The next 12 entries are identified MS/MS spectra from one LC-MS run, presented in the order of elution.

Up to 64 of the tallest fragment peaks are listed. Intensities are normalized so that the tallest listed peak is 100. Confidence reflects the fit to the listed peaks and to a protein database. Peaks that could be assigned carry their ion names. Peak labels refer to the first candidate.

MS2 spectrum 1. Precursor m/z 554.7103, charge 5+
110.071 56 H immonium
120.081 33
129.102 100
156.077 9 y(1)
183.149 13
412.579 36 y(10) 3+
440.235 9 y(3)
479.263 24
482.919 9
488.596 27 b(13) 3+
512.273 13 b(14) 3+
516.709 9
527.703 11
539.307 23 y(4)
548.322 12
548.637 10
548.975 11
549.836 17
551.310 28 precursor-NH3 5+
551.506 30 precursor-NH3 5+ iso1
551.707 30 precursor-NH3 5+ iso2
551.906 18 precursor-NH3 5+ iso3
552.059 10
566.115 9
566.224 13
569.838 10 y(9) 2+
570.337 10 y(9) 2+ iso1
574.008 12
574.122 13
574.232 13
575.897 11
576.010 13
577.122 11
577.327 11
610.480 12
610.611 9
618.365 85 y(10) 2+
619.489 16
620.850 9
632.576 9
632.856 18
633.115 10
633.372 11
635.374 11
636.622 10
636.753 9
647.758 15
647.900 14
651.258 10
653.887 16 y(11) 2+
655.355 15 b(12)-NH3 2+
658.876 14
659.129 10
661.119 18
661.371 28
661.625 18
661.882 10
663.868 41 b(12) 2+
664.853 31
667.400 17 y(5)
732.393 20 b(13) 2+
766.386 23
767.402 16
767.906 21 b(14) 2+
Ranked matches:
1. KNSQKIDRLDGAHAPELTKKVQRH: 90%

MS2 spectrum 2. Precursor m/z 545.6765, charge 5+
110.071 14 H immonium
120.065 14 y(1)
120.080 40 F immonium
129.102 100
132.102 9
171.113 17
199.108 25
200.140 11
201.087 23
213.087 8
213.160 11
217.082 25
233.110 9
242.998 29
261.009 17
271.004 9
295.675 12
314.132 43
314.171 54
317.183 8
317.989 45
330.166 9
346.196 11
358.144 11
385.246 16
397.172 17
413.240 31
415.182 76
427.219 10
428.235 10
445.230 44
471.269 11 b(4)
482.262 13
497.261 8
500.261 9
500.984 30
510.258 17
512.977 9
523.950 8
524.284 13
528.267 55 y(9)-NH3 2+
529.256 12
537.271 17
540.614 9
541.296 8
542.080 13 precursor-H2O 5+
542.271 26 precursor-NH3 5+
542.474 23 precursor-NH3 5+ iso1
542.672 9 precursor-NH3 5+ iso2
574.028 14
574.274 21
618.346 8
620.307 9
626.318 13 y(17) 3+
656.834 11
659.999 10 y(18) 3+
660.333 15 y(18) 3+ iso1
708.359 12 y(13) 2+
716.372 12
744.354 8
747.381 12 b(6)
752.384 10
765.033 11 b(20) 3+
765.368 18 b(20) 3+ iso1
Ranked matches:
1. RKGEFETGFEKGGQTREHAM(ox)LAKT: 90%

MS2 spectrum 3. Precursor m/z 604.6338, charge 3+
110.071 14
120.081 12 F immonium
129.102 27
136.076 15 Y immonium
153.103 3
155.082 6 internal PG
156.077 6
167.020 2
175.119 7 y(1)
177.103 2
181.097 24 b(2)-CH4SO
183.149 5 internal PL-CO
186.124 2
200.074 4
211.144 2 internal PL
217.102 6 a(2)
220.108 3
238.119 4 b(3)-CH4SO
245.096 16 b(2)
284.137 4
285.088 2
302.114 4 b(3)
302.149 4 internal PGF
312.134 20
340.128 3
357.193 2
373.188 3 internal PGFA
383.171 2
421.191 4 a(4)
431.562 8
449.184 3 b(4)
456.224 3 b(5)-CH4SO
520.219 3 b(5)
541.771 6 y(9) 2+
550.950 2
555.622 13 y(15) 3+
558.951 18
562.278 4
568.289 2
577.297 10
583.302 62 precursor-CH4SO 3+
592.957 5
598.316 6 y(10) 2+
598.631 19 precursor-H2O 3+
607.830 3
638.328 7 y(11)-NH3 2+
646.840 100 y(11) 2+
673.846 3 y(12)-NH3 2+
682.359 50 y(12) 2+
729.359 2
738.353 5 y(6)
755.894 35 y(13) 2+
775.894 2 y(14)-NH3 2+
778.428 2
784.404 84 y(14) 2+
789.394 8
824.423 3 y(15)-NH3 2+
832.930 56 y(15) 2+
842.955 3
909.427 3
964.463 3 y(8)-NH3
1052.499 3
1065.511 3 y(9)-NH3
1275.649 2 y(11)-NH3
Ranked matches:
1. M(ox)PGFAPLTSRGSQQYR: 99%

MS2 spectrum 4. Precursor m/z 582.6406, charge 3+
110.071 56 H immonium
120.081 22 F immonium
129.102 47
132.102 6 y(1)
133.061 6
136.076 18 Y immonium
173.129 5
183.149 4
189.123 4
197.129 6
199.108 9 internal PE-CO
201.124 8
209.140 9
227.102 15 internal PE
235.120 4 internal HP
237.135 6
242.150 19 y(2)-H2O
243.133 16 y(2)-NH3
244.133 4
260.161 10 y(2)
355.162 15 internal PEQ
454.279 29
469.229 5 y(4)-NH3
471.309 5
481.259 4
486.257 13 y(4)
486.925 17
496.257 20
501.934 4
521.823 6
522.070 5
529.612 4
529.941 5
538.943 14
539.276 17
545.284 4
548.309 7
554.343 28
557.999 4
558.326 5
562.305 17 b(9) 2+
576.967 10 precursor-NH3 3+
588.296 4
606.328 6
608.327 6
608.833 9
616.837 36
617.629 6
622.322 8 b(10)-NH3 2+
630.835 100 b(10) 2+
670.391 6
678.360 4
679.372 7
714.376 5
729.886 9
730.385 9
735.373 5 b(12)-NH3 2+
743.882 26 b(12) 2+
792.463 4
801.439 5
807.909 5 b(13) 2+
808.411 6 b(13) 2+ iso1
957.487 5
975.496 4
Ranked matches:
1. RTGTYRQLFHPEQL: 90%

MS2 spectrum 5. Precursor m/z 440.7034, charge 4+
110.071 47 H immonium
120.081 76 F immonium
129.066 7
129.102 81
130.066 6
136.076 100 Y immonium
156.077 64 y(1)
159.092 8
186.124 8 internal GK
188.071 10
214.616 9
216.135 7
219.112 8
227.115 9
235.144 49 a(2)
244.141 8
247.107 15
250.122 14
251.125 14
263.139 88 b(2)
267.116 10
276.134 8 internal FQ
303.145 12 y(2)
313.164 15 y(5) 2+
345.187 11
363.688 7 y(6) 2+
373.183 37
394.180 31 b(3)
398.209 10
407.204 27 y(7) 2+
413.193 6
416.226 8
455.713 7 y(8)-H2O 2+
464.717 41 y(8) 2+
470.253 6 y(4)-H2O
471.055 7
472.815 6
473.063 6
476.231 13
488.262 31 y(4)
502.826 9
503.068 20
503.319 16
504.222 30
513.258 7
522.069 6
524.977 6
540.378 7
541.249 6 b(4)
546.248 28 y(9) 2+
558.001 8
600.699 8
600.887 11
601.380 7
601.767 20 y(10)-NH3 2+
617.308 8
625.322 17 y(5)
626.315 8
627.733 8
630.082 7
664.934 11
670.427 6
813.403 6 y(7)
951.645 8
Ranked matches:
1. VYMFQYDSTHGKFH: 99%

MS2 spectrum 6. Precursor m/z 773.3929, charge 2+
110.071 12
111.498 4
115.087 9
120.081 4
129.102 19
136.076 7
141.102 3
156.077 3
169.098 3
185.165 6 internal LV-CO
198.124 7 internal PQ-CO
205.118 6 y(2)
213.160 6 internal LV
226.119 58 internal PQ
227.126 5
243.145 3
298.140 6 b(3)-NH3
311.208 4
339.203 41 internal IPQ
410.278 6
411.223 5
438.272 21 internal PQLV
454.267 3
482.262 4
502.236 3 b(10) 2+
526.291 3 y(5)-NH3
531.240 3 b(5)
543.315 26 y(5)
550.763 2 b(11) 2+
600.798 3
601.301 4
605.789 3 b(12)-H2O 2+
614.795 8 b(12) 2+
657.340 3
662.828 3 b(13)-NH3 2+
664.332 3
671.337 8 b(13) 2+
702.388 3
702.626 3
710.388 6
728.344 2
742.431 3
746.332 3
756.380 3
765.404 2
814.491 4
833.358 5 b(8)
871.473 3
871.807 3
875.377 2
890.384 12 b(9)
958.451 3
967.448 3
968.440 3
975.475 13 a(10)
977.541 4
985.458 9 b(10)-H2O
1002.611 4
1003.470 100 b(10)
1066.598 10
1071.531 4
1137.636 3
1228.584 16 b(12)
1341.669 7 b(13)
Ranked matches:
1. KEGTDSSQGIPQLVS: 98%

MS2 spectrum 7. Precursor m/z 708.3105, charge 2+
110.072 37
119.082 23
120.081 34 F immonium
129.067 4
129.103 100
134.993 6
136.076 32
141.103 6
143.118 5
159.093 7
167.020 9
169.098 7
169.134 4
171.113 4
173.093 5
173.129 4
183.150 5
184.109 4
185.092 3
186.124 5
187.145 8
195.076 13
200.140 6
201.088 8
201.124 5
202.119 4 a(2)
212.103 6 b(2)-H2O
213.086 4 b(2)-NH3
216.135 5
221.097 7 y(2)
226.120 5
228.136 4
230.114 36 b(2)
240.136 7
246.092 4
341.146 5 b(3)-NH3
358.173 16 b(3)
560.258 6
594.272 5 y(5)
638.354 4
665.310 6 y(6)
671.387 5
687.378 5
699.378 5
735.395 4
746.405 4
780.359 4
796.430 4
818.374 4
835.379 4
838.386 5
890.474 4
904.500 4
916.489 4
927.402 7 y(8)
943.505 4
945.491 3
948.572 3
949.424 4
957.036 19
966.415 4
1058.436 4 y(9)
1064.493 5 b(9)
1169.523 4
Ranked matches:
1. TQQMFDAKNMMA: 98%

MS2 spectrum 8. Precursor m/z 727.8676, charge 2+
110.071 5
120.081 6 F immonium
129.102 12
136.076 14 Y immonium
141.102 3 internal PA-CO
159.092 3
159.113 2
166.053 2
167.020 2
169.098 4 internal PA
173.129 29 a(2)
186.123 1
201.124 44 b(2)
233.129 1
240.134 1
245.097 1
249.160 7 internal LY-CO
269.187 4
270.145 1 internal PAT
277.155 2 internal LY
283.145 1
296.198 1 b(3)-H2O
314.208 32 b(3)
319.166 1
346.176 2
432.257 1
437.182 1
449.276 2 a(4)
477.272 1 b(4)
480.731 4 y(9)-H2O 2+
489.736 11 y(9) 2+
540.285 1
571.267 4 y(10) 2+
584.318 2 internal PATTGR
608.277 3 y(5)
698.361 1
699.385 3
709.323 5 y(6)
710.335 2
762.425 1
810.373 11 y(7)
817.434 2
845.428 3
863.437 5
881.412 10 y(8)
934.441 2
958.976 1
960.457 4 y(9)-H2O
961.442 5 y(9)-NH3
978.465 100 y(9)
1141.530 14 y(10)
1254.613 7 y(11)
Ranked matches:
1. SILYPATTGRNFD: 99%

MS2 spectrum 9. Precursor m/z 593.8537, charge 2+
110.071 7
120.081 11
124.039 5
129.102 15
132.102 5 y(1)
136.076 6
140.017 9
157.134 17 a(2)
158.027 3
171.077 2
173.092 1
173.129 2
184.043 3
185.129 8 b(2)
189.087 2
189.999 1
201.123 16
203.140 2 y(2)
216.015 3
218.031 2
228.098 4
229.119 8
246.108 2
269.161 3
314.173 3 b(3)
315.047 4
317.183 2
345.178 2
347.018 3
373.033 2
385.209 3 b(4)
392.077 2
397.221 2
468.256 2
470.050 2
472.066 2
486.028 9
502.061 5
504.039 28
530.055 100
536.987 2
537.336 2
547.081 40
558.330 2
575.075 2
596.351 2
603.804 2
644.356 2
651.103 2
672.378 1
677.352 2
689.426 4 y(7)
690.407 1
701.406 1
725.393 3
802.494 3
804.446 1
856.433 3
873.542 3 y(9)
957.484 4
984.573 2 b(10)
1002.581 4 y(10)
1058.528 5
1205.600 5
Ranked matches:
1. AIEAIKLGSTAI: 90%
Probably co-isolated: VESTGVFTTMEKAGAHL (3+, m/z 593.30): b(2) 229.119, y(2) 269.161, y(4) 397.221, y(5) 468.256, y(6) 596.351, y(7) 725.393, y(8) 856.433, y(9) 957.484, y(10) 1058.528, y(11) 1205.600

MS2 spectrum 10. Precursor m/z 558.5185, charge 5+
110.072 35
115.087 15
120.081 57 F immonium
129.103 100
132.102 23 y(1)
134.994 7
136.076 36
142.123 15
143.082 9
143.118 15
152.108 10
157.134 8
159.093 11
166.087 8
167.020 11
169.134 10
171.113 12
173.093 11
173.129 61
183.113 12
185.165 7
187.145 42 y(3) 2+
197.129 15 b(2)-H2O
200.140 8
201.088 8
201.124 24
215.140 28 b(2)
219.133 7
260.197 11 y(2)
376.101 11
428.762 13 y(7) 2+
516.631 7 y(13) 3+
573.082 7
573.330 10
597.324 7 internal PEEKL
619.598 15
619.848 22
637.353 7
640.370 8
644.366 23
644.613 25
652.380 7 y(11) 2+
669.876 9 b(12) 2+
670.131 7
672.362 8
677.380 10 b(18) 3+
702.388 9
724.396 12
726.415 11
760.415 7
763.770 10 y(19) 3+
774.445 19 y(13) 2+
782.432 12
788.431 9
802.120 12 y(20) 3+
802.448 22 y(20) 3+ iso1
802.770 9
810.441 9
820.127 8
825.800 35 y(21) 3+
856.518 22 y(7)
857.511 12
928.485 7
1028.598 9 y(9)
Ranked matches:
1. LTVADIRKQSEPFFKATPEEKLKL: 99%

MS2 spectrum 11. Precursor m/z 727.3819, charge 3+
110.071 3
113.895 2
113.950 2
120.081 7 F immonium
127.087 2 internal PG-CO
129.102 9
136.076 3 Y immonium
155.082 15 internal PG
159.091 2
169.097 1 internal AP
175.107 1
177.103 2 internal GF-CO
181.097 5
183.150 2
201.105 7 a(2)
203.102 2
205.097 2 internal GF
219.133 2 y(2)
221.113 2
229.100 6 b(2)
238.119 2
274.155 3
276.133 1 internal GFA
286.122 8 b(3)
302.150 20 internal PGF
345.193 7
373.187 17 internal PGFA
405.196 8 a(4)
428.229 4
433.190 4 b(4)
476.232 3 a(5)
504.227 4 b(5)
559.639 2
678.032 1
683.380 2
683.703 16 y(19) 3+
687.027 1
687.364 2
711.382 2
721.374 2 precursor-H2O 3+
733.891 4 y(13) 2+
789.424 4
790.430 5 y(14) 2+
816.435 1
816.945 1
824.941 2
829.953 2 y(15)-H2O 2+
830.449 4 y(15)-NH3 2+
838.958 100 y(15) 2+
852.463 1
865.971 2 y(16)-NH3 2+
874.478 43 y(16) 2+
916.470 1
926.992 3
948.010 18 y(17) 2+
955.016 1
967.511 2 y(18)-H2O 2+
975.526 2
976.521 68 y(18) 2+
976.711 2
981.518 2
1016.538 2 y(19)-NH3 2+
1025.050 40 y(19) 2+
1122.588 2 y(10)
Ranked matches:
1. MPGFAPLTSRGSQQYRALTV: 90%

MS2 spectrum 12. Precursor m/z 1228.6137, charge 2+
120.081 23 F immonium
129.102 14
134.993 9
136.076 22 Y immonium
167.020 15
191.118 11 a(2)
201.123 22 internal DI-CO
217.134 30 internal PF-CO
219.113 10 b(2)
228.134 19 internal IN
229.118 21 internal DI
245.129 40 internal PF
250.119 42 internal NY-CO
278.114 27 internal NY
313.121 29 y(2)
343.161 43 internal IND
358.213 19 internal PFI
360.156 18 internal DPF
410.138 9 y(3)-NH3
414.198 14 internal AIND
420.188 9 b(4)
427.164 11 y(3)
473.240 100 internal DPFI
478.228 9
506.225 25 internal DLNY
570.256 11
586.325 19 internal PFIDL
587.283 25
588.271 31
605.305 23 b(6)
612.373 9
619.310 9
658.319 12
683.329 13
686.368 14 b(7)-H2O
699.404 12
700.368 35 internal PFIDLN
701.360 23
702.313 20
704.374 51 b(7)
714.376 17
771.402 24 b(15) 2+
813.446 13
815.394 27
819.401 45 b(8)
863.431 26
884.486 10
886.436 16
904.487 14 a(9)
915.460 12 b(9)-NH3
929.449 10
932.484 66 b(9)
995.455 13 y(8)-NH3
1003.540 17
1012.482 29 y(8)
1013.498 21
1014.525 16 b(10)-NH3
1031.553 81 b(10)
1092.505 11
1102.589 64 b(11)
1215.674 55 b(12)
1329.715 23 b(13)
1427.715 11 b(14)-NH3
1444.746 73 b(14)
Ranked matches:
1. AFNSGKVDIVAINDPFIDLNYM: 99%

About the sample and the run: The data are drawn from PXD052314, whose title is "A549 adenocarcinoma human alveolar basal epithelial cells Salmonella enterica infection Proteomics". The study's record names Escherichia coli and Homo sapiens. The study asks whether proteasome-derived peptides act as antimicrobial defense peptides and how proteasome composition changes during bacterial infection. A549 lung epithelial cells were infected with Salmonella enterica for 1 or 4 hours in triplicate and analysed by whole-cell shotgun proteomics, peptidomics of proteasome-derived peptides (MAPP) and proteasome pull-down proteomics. A549 cells infected with Salmonella enterica; MAPP proteasome-peptide isolation, proteasome pull-down and whole-cell extract; trypsin digestion for shotgun; label-free LC-MS/MS on Orbitrap Exploris 480. A protease was not used on the sample before the peptides were measured. Acquired on Orbitrap Exploris 480 with HCD.